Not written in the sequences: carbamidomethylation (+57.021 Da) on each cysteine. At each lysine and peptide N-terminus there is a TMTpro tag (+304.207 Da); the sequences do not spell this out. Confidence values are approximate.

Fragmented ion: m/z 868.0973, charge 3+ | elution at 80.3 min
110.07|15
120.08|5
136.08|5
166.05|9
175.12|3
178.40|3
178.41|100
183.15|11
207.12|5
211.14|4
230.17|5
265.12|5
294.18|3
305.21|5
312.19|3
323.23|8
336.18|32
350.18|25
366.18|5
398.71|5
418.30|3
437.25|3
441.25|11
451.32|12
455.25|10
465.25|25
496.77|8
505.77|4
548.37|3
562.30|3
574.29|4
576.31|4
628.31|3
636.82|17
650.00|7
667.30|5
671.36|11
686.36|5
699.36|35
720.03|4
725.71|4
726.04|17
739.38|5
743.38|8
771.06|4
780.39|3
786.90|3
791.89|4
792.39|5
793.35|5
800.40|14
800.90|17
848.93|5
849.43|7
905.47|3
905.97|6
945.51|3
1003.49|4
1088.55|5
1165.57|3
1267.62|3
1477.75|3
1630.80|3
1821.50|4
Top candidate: CPHPLTFDVNNPLHLDYVM(ox) [almost certain]
Modifications: oxidation on M19
Precursor error: +0.8 ppm
Share of listed intensity explained: 54%
Protein: Ubiquitin-like modifier-activating enzyme 1 (UBA1, P22314)
Species: Homo sapiens
Precursor neutral mass: 2601.270 Da
Peak assignments:
y1	166.05
y2	265.12
y6	793.35
y8	1003.49
b1	465.25
b2	562.30
b3	699.36
b3²⁺	350.18
b4²⁺	398.71
b5²⁺	455.25
b6²⁺	505.77
b8²⁺	636.82
b9²⁺	686.36
b10²⁺	743.38
b11²⁺	800.40
b12²⁺	848.93
b13²⁺	905.47
b6-H2O²⁺	496.77
b11-NH3²⁺	791.89
a1	437.25
a3	671.36
int. PL-CO	183.15
int. PL	211.14
int. PLT-H2O	294.18
int. PLT	312.19
int. HLD	366.18
int. PLTFD	574.29
int. PLHLD	576.31
int. PLHLDY	739.38
immonium H	110.07
immonium F	120.08
immonium Y	136.08
tag ion	305.21
b11-NH3²⁺ M+1	792.39
b11²⁺ M+1	800.90
b12²⁺ M+1	849.43
b13²⁺ M+1	905.97

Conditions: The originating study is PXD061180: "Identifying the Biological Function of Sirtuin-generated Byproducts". The sample was obtained from Homo sapiens. Sample details: strain: HCT116; material: cell lysate; extract: soluble fraction after 48-58 °C heat gradient; multiplexed treatments: water control, O-acetyl-ADP-ribose, ADP-ribose, nicotinamide, NAD, AMP (1 mM each). For digestion, trypsin was used. Data were collected with HCD fragmentation on Orbitrap Fusion Lumos.